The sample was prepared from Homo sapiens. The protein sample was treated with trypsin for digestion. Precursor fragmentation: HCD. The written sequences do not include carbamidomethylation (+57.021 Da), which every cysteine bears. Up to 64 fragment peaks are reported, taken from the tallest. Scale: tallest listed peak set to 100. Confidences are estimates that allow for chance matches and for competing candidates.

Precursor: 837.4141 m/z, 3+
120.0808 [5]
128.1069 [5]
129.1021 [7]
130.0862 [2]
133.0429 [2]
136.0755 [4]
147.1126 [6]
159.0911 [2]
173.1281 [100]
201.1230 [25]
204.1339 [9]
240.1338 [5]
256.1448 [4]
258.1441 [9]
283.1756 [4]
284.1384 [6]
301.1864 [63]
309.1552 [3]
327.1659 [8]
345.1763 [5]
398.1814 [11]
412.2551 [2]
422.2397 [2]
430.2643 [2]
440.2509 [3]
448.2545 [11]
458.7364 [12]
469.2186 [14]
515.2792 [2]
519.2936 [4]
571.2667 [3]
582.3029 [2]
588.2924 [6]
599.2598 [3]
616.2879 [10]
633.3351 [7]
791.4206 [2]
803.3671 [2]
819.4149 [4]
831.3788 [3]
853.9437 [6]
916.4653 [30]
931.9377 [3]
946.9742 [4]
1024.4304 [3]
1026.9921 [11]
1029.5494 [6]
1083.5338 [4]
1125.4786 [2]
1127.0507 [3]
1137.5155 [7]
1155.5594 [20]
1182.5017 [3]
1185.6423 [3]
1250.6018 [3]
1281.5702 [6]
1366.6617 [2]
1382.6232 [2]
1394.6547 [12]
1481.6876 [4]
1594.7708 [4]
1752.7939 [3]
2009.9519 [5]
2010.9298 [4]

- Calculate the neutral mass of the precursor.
  The value is 2509.220 Da, the product of (m/z − 1.00728) and 3.

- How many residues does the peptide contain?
  Its length is 23 residues.

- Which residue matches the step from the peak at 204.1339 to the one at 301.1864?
  The step is 97.0525; proline (P) has residue mass 97.0528 and matches it.

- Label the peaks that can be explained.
  y1+ +K: 147.1126
y2+ +G: 204.1339
y3+ +P: 301.1864
y4+ +F: 448.2545
y5+ +A: 519.2936
y6+ +N: 633.3351
y7+ +W: 819.4149
y8+ +P: 916.4653
y8++: 458.7364
y9+ +L: 1029.5494
y9++: 515.2792
y11+ +GV: 1185.6423
y15++: 853.9437
y17++ +AD: 946.9742
y18++ +C: 1026.9921
y19++ +L: 1083.5338
y20++ +S: 1127.0507
y21++ +G: 1155.5594
b2+ +SI: 201.1230
b3+ +G: 258.1441
b4+ +S: 345.1763
b13+: 1382.6232
b14+ +V: 1481.6876
b15+ +L: 1594.7708
y1-H2O+: 129.1021
y1-NH3+: 130.0862
y3-H2O+: 283.1756
b3-H2O+: 240.1338
b4-H2O+: 327.1659
b5-H2O+: 440.2509
a2+: 173.1281
int. PW-CO: 256.1448
int. PW: 284.1384
int. PWN: 398.1814
int. PWNA: 469.2186
int. PWNAF: 616.2879
imm(F): 120.0808
imm(C(cam)): 133.0429
imm(Y): 136.0755
imm(W): 159.0911

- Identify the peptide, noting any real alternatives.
  SIGSLCADARMYGVLPWNAFPGK (almost certain, 99%)

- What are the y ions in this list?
  y1, y2, y3, y4, y5, y6, y7, y8, y9, y11, y15, y17, y18, y19, y20 and y21.

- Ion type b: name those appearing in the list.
  b2, b3, b4, b13, b14 and b15.